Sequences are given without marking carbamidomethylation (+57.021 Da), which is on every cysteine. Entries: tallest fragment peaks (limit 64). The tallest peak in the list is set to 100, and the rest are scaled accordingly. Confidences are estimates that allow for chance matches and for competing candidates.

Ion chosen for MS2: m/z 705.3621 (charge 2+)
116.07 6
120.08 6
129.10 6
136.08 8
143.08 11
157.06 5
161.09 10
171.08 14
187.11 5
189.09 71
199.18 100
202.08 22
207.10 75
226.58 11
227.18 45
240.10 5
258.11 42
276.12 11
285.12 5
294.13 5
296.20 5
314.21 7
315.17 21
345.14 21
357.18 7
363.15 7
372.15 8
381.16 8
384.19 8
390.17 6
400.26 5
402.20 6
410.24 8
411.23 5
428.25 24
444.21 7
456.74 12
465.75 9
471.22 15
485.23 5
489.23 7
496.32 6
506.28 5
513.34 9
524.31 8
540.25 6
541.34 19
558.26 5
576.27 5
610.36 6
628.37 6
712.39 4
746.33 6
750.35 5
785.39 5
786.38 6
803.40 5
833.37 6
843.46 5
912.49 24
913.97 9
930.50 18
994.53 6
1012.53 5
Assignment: LISNLSTNSVSSTS
Confidence in the match: 0.99
Chemical formula: C57H100N16O25
Monoisotopic mass: 1408.7046 Da
Precursor mass error: +3.6 ppm
Matched intensity: 64%
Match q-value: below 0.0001
Observed mass: 1408.710 Da
Stretches of unproven order: T7-N8, T13-S14
Assignments: 199.18 is a2+; 207.10 is y2+; 189.09 is y2-H2O+; 227.18 is b2+; 428.25 is b4+; 912.49 is b9-H2O+; 202.08 is SN internal; 315.17 is ISN internal; 541.34 is b5+; 930.50 is b9+; 276.12 is y3-H2O+; 513.34 is a5+; 410.24 is b4-H2O+; 381.16 is y4+; 524.31 is b5-NH3+; 314.21 is b3+; 363.15 is y4-H2O+; 390.17 is STNS internal; 402.20 is SNLS internal; 610.36 is b6-H2O+; 628.37 is b6+; 294.13 is y3+; 843.46 is b8+; 1012.53 is b10-NH3+; 187.11 is SV internal; 400.26 is a4+; 296.20 is b3-H2O+; 411.23 is b4-NH3+; 712.39 is b7-NH3+

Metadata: Origin (species): Arabidopsis thaliana. Thylakoid proteins reduced (TCEP), alkylated (iodoacetamide), trypsin in-solution digest, C18 desalting; nano-LC (Ultimate 3000, PepMap C18) on Orbitrap Exploris 240 with a long acetonitrile gradient; 15N metabolic labelling for turnover. Conditions of this sample: strain: Col-0; genotype: wild type; treatment: 15N metabolic labelling. Cleaved with trypsin. Data were collected with HCD fragmentation on Orbitrap Exploris 240.